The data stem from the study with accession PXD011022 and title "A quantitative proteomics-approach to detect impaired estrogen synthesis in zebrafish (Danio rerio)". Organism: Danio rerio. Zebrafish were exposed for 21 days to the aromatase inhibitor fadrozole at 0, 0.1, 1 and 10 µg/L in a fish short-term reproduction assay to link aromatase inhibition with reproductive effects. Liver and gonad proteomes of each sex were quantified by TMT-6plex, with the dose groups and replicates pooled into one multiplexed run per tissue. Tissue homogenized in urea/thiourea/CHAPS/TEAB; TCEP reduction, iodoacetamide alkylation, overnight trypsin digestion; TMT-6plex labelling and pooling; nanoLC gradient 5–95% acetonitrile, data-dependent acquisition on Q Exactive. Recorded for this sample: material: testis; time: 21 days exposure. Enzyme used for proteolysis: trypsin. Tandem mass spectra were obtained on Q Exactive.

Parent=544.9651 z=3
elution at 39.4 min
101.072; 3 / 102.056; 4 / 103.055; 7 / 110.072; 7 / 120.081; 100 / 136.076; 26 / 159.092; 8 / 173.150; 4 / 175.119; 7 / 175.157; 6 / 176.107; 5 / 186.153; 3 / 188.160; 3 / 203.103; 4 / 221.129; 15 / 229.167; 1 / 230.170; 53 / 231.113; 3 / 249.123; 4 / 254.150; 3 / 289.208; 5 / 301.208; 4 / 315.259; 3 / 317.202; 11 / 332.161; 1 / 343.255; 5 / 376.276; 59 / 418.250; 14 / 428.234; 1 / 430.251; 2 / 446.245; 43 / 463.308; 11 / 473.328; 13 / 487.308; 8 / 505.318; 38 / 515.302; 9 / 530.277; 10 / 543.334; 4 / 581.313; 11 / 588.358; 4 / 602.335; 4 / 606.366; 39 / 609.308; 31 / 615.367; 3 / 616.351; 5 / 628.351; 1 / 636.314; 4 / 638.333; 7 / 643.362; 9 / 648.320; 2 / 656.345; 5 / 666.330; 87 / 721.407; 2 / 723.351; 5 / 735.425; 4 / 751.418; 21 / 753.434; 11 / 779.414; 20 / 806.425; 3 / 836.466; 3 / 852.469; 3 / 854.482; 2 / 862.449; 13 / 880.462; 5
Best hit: (tmt)-SEYGLTFTEK(tmt)
Assignment confidence: 99%
Mods: a TMT 6/10/11-plex tag on the N-terminus and a TMT 6/10/11-plex tag on K10; Formula: C69[13C]8H119N13[15N]2O23; Mass error: -4.7 ppm; Intensity explained: 80%; Bond coverage: 9 of 9; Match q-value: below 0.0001; From protein: Non-selective voltage-gated ion channel VDAC2 (vdac2, Q8AWD0); Protein positions: 65-74; Measured neutral mass: 1631.873 Da; Residues whose order the peaks leave open: none
Explained peaks: 376.276 = y1; 505.318 = y2; 606.366 = y3; 753.434 = y4; 854.482 = y5; 317.202 = b1; 446.245 = b2; 609.308 = b3; 666.330 = b4; 779.414 = b5; 880.462 = b6; 487.308 = y2-H2O; 588.358 = y3-H2O; 735.425 = y4-H2O; 836.466 = y5-H2O; 428.234 = b2-H2O; 648.320 = b4-H2O; 862.449 = b6-H2O; 289.208 = a1; 418.250 = a2; 581.313 = a3; 638.333 = a4; 751.418 = a5; 852.469 = a6; 221.129 = int TF-CO; 231.113 = int TF-H2O; 249.123 = int TF; 102.056 = immonium E; 120.081 = immonium F; 136.076 = immonium Y; 230.170 = tag ion